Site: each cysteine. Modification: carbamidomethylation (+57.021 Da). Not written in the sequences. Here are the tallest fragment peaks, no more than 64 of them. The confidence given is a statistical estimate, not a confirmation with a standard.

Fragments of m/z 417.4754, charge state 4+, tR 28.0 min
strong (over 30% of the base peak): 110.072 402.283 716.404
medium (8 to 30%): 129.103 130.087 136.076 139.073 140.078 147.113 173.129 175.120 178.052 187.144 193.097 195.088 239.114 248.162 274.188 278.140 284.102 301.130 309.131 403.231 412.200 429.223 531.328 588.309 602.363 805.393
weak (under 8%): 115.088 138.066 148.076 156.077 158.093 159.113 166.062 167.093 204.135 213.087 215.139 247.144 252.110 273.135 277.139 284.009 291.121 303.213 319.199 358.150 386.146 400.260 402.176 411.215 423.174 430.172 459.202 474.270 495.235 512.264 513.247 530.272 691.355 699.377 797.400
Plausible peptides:
* KYHTINGHNAEVRK [99%]
Modified residues: none
Formula: C72H115N25O21
Explained intensity: 61%
Bonds covered: 8 of 13
Source protein: Heterogeneous nuclear ribonucleoproteins A2/B1 (HNRNPA2B1, P22626)
Location: 173-186
Peak annotations:
147.113  y1
303.213  y2
402.283  y3
531.328  y4
602.363  y5
716.404  y6
429.223  b3
530.272  b4
129.103  y1-H2O
130.087  y1-NH3
699.377  y6-NH3
411.215  b3-H2O
412.200  b3-NH3
512.264  b4-H2O
513.247  b4-NH3
797.400  b7-NH3
167.093  int GH-CO
187.144  int TI-CO
195.088  int GH
215.139  int TI
239.114  int HT
252.110  int HN
273.135  int YH-CO
301.130  int YH
309.131  int NGH
402.176  int YHT
423.174  int NGHN
110.072  Imm-H
136.076  Imm-Y

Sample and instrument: Taxonomy: Homo sapiens. The sample: strain: HEK293T; material: cells; method: Q Exactive, data-dependent MS/MS. Fragmented by HCD.